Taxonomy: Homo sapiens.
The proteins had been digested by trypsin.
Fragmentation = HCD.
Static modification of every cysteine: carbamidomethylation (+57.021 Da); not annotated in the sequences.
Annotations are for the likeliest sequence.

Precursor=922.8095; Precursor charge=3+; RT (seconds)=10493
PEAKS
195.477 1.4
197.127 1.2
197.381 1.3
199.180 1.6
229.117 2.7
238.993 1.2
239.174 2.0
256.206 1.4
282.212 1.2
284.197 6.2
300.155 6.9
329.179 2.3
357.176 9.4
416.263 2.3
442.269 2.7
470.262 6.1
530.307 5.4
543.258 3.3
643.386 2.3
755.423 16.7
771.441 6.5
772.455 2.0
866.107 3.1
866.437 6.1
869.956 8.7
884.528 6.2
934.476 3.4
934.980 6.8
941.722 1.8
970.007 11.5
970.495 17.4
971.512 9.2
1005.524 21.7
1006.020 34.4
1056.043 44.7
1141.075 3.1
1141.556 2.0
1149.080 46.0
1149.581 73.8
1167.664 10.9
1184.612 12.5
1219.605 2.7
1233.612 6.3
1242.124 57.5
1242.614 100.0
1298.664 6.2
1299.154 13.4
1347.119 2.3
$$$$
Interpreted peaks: 229.117 (int(IN[+0.9840])), 256.206 (a3), 284.197 (b3), 300.155 (int(IN[+0.9840]A)), 416.263 (y3), 442.269 (a5), 470.262 (b5), 530.307 (y4), 643.386 (y5), 755.423 (y11^2), 771.441 (y6), 866.107 (y21^3), 866.437 (y21^3 iso1), 869.956 (y13^2), 884.528 (y7), 934.476 (y14^2), 934.980 (y14^2 iso1), 970.007 (y15^2), 1005.524 (y16^2), 1006.020 (y16^2 iso1), 1056.043 (y17^2), 1149.080 (y18^2), 1149.581 (y18^2 iso1), 1167.664 (y9), 1184.612 (y19^2), 1233.612 (y20-17^2), 1242.124 (y20^2), 1298.664 (y21^2)
Proposed sequence: GLIN[+0.9840]AWTAAENDRWPWIQINLQR
Match confidence: 0.99
Elemental formula: C126H188N36O35 | Calculated mass: 2765.4038 Da | Precursor error: +1.0 ppm | Bond coverage: 16 of 22 | Neutral mass: 2765.407 Da | Residues the ladder does not order: G1-L2, N11-D12, R13-W14, P15-W16, L21-R23